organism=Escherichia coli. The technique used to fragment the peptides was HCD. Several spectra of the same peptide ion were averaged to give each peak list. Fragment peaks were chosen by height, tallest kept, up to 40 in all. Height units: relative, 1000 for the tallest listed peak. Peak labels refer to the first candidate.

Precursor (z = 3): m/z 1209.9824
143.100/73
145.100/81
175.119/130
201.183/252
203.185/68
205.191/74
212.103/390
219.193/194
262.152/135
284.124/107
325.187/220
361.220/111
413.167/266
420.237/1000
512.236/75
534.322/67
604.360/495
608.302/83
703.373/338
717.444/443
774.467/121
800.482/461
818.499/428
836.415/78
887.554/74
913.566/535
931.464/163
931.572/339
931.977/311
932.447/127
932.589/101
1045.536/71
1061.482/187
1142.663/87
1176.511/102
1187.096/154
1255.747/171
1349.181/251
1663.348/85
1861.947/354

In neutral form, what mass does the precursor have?
Computed: 3626.925 Da. Method: (m/z − 1.00728) × 3.

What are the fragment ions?
175.119 (y1), 212.103 (int. PN), 262.152 (y2), 284.124 (int. PAD), 325.187 (int. IPN), 361.220 (y3), 413.167 (int. PADE), 420.237 (b1), 512.236 (int. PADEV), 604.360 (b3), 608.302 (int. PNLPAD), 703.373 (y6), 717.444 (b4), 800.482 (b5-H2O), 818.499 (b5), 913.566 (b6-H2O), 931.464 (y14 2+), 931.572 (b6), 931.977 (y14 2+ isotope), 932.447 (y8), 932.589 (b6 isotope), 1045.536 (y16 2+), 1061.482 (y9), 1142.663 (b8), 1176.511 (y10), 1187.096 (y19 2+), 1255.747 (b9), 1349.181 (y22 2+), 1861.947 (y14)

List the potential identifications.
(itraq8)-DIALTIPNLPADEVPVGK(itraq8)DENDNVEVSR
Confidence: 0.99